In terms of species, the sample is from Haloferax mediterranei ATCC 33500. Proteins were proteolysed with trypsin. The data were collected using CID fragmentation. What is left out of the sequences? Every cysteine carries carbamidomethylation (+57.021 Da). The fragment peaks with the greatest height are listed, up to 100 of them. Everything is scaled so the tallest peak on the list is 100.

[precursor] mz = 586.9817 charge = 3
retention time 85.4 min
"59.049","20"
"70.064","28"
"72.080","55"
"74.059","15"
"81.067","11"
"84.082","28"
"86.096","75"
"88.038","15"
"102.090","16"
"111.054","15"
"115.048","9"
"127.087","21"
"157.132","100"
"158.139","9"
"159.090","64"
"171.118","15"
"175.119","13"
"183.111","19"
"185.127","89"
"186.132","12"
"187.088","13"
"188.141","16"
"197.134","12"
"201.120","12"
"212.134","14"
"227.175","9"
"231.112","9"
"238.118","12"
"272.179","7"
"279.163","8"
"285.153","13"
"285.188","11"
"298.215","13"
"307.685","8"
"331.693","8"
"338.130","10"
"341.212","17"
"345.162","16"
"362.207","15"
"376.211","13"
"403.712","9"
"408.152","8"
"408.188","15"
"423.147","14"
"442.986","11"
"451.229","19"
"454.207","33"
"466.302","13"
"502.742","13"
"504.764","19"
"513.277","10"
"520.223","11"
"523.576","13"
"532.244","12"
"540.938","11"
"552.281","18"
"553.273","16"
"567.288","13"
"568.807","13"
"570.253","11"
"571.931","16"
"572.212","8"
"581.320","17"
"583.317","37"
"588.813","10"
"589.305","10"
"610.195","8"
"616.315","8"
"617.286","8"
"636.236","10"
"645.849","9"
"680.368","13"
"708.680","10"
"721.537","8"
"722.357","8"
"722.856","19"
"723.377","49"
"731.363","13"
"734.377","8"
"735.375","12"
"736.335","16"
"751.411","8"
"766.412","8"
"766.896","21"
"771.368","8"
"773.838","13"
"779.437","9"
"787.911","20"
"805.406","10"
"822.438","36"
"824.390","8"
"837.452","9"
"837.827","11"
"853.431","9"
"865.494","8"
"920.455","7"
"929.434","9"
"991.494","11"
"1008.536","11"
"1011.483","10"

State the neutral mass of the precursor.
By the relation M = (m/z − 1.00728) × 3, M is 1757.923 Da.

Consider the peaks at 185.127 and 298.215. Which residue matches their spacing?
The residue mass of leucine or isoleucine (L/I) is 113.084, which matches the gap of 113.088.

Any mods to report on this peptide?
Yes, list carbamylation on K11.

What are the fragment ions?
| m/z | ion |
|---|---|
| 175.119 | y1 +R |
| 451.229 | y3 +FE |
| 552.281 | y4 +T |
| 723.377 | y5 +K[Carbamyl] |
| 822.438 | y6 +V |
| 1008.536 | y7 +W |
| 504.764 | y7++ |
| 588.813 | y9++ +PA |
| 731.363 | y12++ +GNN |
| 787.911 | y13++ +L |
| 185.127 | b2 +AL |
| 298.215 | b3 +L |
| 583.317 | b6 +GNN |
| 680.368 | b7 +P |
| 751.411 | b8 +A |
| 805.406 | y6-NH3 |
| 991.494 | y7-NH3 |
| 722.357 | y12-H2O++ |
| 722.856 | y12-NH3++ |
| 734.377 | b8-NH3 |
| 920.455 | b9-NH3 |
| 645.849 | b12-H2O++ |
| 157.132 | a2 |
| 227.175 | internal LL |
| 285.153 | internal LGN |
| 70.064 | imm. P |
| 72.080 | imm. V |
| 74.059 | imm. T |
| 86.096 | imm. L/I |
| 159.090 | imm. W |
| 186.132 | b2 isotope |

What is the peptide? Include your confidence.
- ALLGNNPAWVK[Carbamyl]TFER (0.90)

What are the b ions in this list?
b2, b3, b6, b7 and b8.